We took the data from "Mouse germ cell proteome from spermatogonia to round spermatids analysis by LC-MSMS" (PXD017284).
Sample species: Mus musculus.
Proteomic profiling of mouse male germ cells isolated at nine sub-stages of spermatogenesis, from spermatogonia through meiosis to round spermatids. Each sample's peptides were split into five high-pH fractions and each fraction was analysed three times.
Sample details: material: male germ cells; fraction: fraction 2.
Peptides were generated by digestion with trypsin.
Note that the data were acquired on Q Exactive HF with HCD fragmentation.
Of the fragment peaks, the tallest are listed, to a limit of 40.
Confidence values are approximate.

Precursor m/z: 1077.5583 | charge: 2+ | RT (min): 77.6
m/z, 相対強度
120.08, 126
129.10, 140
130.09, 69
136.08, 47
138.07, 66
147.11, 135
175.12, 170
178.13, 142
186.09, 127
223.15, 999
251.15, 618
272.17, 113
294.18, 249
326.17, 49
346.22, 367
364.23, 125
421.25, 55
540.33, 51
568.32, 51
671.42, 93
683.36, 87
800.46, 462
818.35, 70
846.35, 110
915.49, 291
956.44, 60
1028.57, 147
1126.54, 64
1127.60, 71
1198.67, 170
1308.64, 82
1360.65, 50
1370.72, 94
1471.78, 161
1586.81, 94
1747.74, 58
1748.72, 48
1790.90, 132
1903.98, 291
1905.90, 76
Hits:
1. HILGFDTGDAVLN[Deamidated]EAAQILR, 99%
Formula: C95H152N26O31; Intensity explained: 73%; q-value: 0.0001; Observed mass: 2153.102 Da; Order taken from the database: H1-I2, G8-D9, A10-V11, A15-L19
Peaks accounted for: 120.08: imm. F | 175.12: y1 | 223.15: a2 | 251.15: b2 | 346.22: b3-H2O | 364.23: b3 | 421.25: b4 | 540.33: a5 | 568.32: b5 | 671.42: y6 | 683.36: b6 | 800.46: y7 | 915.49: y8 | 956.44: b9 | 1028.57: y9 | 1126.54: b11 | 1198.67: y11 | 1370.72: y13 | 1471.78: y14 | 1586.81: y15 | 1790.90: y17 | 1903.98: y18